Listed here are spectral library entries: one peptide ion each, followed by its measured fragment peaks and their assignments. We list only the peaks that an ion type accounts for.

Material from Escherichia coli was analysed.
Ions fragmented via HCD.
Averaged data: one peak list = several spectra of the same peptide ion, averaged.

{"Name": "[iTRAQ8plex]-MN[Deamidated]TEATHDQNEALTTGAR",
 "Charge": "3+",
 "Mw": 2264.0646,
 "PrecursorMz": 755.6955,
 "mz": [102.06,110.07,158.09,175.12,286.15,303.18,305.21,436.25,505.27,551.28,603.28,618.36,656.82,689.40,781.37,818.44,852.41,932.48,935.45,953.46,1043.51,1060.54,1061.53,1175.57,1312.63],
 "y": [40,1000,49,296,30,31,171,151,116,197,176,93,86,184,147,148,127,71,70,82,40,110,130,200,49],
 "ann": ["E immonium","H immonium","y1-NH3","y1","y3-NH3","y3","cleaved tag","b1","y5","b2","b8^2","y6","y12^2","y7","b4","y8","b5","y9","b6-H2O","b6","y10-NH3","y10","y10 13C","y11","y12"]}
How sure: firm